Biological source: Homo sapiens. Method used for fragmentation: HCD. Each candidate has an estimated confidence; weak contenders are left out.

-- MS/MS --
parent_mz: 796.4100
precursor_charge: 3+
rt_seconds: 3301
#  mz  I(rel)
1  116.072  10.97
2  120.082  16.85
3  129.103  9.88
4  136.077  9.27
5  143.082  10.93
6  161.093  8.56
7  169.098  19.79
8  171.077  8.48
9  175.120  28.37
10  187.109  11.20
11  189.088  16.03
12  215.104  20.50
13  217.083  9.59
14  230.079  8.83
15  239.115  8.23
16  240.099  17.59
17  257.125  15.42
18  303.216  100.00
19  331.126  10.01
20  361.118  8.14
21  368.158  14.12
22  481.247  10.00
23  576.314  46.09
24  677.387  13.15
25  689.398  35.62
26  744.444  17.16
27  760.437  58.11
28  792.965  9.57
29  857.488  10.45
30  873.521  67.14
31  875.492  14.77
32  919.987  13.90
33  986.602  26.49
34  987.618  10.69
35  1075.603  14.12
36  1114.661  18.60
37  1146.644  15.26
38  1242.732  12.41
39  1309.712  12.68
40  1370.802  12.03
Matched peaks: 175.120 (y1), 303.216 (y2), 576.314 (y5), 689.398 (y6), 760.437 (y7), 873.521 (y8), 986.602 (y9), 1114.661 (y10), 1242.732 (y11), 792.965 (y14^2), 857.488 (y15^2), 215.104 (b2), 677.387 (y12-NH3^2), 187.109 (a2), 189.088 (int. DT-CO), 217.083 (int. DT), 230.079 (int. ND), 257.125 (int. QQ), 331.126 (int. DTN)
ID: VDTNDEETIQQQILALSADKR, probability 99%
Modified residues: none
Theoretical neutral mass: 2386.1976 Da
Precursor error: +4.4 ppm
Matched intensity: 66%
Bond coverage: 12 of 20
Residues the ladder does not order: V1-D2, T3-E6, T8-Q10, S17-D19